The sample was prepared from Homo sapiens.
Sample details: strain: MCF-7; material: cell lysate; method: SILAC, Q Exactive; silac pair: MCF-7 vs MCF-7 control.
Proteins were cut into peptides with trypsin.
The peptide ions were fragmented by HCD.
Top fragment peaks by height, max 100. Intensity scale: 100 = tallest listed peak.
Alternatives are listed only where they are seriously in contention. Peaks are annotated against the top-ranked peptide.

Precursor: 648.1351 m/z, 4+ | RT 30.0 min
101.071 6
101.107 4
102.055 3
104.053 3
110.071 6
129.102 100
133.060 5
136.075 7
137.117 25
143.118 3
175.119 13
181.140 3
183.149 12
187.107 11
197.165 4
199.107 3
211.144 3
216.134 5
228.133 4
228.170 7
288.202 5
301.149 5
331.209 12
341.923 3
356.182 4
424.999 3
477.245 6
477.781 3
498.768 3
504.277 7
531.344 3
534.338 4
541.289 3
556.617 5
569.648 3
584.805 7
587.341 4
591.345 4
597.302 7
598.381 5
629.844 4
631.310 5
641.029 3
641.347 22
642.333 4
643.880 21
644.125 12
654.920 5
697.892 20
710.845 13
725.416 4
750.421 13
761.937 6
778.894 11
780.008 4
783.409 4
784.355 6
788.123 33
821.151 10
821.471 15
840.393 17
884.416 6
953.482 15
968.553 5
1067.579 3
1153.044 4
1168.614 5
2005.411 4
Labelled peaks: 175.119 = y(1) +R; 331.209 = y(3) +GV; 597.302 = y(5) +HE; 356.182 = y(6) 2+ +N; 840.393 = y(7) +E; 953.482 = y(8) +I; 477.245 = y(8) 2+; 541.289 = y(9) 2+ +K; 1168.614 = y(10) +S; 584.805 = y(10) 2+; 641.347 = y(11) 2+ +I; 697.892 = y(12) 2+ +I; 761.937 = y(13) 2+ +K; 750.421 = y(20) 3+; 788.123 = y(21) 3+ +L; 591.345 = y(21) 4+; 821.151 = y(22) 3+ +V; 228.170 = b(2) +KV; 477.781 = b(9) 2+; 534.338 = b(10) 2+ +I; 598.381 = b(11) 2+ +K; 654.920 = b(12) 2+ +I; 211.144 = b(2)-NH3; 101.107 = a(1); 643.880 = prec-NH3 4+; 216.134 = int(SK); 228.133 = int(NI); 102.055 = imm(E); 110.071 = imm(H)
Interpretation: KVLGEKGKNIKIISKIENHEGVR (99%)
PTMs: none
Elemental formula: C114H201N35O33
Theoretical neutral mass: 2588.5126 Da
Intensity explained: 45%
Backbone bonds with an ion: 15 of 22
Protein: Pyruvate kinase PKM (PKM, P14618)
Location: 256-278
Observed mass: 2588.511 Da
Stretches of unproven order: G4-N9, H19-E20, G21-V22